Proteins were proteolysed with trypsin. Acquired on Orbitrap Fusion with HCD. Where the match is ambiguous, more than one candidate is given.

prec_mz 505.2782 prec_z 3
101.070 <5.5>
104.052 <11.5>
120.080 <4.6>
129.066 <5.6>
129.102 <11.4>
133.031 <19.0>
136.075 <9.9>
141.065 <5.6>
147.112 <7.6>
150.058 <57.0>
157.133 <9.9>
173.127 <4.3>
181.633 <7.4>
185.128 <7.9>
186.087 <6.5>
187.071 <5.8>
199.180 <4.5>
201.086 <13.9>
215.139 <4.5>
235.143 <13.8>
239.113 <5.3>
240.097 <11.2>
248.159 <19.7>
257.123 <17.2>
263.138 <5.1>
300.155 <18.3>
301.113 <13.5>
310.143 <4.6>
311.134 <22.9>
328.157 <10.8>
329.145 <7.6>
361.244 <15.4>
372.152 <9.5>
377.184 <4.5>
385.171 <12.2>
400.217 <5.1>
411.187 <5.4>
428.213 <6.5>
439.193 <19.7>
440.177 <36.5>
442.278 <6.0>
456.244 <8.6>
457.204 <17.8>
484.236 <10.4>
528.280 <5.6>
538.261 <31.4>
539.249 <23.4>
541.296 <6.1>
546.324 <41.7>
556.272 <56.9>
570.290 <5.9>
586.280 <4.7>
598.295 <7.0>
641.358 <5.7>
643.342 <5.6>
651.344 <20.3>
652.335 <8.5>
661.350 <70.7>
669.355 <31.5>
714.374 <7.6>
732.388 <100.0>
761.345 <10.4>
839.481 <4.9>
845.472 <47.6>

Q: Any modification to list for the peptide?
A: Modifications to report: none.

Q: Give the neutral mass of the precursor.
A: The calculation (m/z − 1.00728) × 3 returns 1512.813 Da.

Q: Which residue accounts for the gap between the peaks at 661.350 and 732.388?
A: Between the peaks lies a gap of 71.038, matching alanine (A), for which the residue mass is 71.037.

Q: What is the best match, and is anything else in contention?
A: QQAEVILADGQLTK 99%

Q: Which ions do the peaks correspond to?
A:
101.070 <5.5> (a1)
104.052 <11.5> (?)
120.080 <4.6> (?)
129.066 <5.6> (?)
129.102 <11.4> (y1-H2O)
133.031 <19.0> (?)
136.075 <9.9> (?)
141.065 <5.6> (?)
147.112 <7.6> (y1)
150.058 <57.0> (?)
157.133 <9.9> (internal LA-CO)
173.127 <4.3> (?)
181.633 <7.4> (?)
185.128 <7.9> (internal LA)
186.087 <6.5> (internal GQ)
187.071 <5.8> (internal AD)
199.180 <4.5> (?)
201.086 <13.9> (internal AE)
215.139 <4.5> (internal LT)
235.143 <13.8> (?)
239.113 <5.3> (b2-H2O)
240.097 <11.2> (b2-NH3)
248.159 <19.7> (y2)
257.123 <17.2> (b2)
263.138 <5.1> (?)
300.155 <18.3> (internal AEV)
301.113 <13.5> (internal DGQ)
310.143 <4.6> (?)
311.134 <22.9> (b3-NH3)
328.157 <10.8> (b3)
329.145 <7.6> (internal QAE)
361.244 <15.4> (y3)
372.152 <9.5> (internal ADGQ)
377.184 <4.5> (?)
385.171 <12.2> (?)
400.217 <5.1> (internal GQLT)
411.187 <5.4> (?)
428.213 <6.5> (internal QAEV)
439.193 <19.7> (b4-H2O)
440.177 <36.5> (b4-NH3)
442.278 <6.0> (?)
456.244 <8.6> (?)
457.204 <17.8> (b4)
484.236 <10.4> (?)
528.280 <5.6> (a5)
538.261 <31.4> (b5-H2O)
539.249 <23.4> (b5-NH3)
541.296 <6.1> (?)
546.324 <41.7> (y5)
556.272 <56.9> (b5)
570.290 <5.9> (?)
586.280 <4.7> (?)
598.295 <7.0> (?)
641.358 <5.7> (a6)
643.342 <5.6> (y6-H2O)
651.344 <20.3> (b6-H2O)
652.335 <8.5> (b6-NH3)
661.350 <70.7> (y6)
669.355 <31.5> (b6)
714.374 <7.6> (y7-H2O)
732.388 <100.0> (y7)
761.345 <10.4> (?)
839.481 <4.9> (?)
845.472 <47.6> (y8)

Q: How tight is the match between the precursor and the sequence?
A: With a calculated m/z of 505.2789, the error comes to -1.3 ppm.

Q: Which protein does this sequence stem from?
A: Protein TIC110, chloroplastic (TIC110, Q8LPR9), residues 782 to 795; number of other genes with the same peptide: 3.

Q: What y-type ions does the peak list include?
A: y1, y2, y3, y5, y6, y7 and y8.